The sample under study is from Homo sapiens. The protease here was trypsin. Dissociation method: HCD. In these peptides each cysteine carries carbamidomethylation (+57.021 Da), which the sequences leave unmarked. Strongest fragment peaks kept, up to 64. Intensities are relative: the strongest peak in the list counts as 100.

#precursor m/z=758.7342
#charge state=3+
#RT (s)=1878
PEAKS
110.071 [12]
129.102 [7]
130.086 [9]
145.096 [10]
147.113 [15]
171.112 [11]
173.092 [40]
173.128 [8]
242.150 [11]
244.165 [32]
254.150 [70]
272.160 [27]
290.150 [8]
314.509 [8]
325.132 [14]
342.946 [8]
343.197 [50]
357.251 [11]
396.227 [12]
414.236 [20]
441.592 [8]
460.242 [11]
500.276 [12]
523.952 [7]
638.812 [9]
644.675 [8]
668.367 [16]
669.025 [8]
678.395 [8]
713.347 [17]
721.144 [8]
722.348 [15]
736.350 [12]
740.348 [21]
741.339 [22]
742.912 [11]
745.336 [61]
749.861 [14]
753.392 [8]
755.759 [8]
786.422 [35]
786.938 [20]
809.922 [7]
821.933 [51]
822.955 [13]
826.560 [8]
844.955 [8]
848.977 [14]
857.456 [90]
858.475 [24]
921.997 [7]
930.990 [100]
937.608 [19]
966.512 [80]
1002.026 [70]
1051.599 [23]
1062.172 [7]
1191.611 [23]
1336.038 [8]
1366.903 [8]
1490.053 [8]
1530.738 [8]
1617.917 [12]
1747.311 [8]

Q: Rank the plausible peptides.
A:
1. ATVAAFAASEGHSHPRVVELPK: confident

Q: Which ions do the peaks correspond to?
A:
110.071,H immonium
129.102,y1-H2O
130.086,y1-NH3
145.096,a2
147.113,y1
171.112,int. VA
173.092,b2
242.150,int. VAA
244.165,y2
254.150,b3-H2O
272.160,b3
290.150,int. AAF
343.197,b4
357.251,y3
396.227,b5-H2O
414.236,b5
742.912,y13²⁺
786.422,y14²⁺
821.933,y15²⁺
857.456,y16²⁺
921.997,y17-H2O²⁺
930.990,y17²⁺
966.512,y18²⁺
1002.026,y19²⁺

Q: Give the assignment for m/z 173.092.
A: The peak at m/z 173.092 is the ion b2, which here means the first 2 residues (AT), charge 1+.

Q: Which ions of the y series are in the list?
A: y1, y2, y3, y13, y14, y15, y16, y17, y18 and y19.

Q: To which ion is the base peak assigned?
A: m/z 930.990 is y17²⁺: the last 17 residues (FAASEGHSHPRVVELPK), charge 2+.

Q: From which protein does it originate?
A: Protein lin-7 homolog A (LIN7A, O14910), residues 92 to 113 (shared; other genes: 1).